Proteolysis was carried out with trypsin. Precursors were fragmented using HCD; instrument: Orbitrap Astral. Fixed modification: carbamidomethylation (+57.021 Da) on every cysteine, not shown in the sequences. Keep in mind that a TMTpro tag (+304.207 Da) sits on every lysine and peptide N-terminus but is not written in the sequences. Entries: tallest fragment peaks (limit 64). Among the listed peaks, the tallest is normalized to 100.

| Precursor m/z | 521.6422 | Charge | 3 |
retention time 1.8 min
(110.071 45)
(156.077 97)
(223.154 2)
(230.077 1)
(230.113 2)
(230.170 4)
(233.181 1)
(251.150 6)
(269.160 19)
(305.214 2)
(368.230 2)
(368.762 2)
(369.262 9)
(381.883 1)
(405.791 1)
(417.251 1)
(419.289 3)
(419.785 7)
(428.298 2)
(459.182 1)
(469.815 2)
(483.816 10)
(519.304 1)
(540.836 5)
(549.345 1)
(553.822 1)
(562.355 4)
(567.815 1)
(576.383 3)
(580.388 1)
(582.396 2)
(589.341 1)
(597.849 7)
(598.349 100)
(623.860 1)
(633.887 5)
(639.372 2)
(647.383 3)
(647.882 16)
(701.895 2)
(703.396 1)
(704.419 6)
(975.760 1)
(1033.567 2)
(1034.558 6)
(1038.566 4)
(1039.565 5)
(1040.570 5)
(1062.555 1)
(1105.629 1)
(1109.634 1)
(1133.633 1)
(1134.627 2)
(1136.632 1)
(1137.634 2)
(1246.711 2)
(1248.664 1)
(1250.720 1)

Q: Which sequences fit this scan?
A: KTQNDVLH, 0.99

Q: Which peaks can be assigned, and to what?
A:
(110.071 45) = imm H
(156.077 97) = y1
(223.154 2) = none
(230.077 1) = internal ND
(230.113 2) = internal TQ
(230.170 4) = none
(233.181 1) = none
(251.150 6) = y2-H2O
(269.160 19) = y2
(305.214 2) = intact tag
(368.230 2) = y3
(368.762 2) = none
(369.262 9) = b1²⁺
(381.883 1) = none
(405.791 1) = none
(417.251 1) = none
(419.289 3) = none
(419.785 7) = b2²⁺
(428.298 2) = none
(459.182 1) = internal TQND
(469.815 2) = none
(483.816 10) = b3²⁺
(519.304 1) = none
(540.836 5) = b4²⁺
(549.345 1) = none
(553.822 1) = none
(562.355 4) = none
(567.815 1) = none
(576.383 3) = none
(580.388 1) = none
(582.396 2) = none
(589.341 1) = b5-H2O²⁺
(597.849 7) = none
(598.349 100) = b5²⁺
(623.860 1) = none
(633.887 5) = none
(639.372 2) = b6-NH3²⁺
(647.383 3) = none
(647.882 16) = b6²⁺
(701.895 2) = none
(703.396 1) = none
(704.419 6) = b7²⁺
(975.760 1) = none
(1033.567 2) = none
(1034.558 6) = none
(1038.566 4) = none
(1039.565 5) = none
(1040.570 5) = none
(1062.555 1) = none
(1105.629 1) = none
(1109.634 1) = none
(1133.633 1) = none
(1134.627 2) = none
(1136.632 1) = none
(1137.634 2) = none
(1246.711 2) = none
(1248.664 1) = none
(1250.720 1) = none

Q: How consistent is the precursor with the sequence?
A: That is an error of -1.6 ppm, since the calculated m/z is 521.6431.

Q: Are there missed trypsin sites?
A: 1 left uncut: after K1.

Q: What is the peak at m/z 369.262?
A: m/z 369.262 is labelled b1²⁺, which refers to the first residue (K), charge 2+.

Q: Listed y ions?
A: y1, y2 and y3.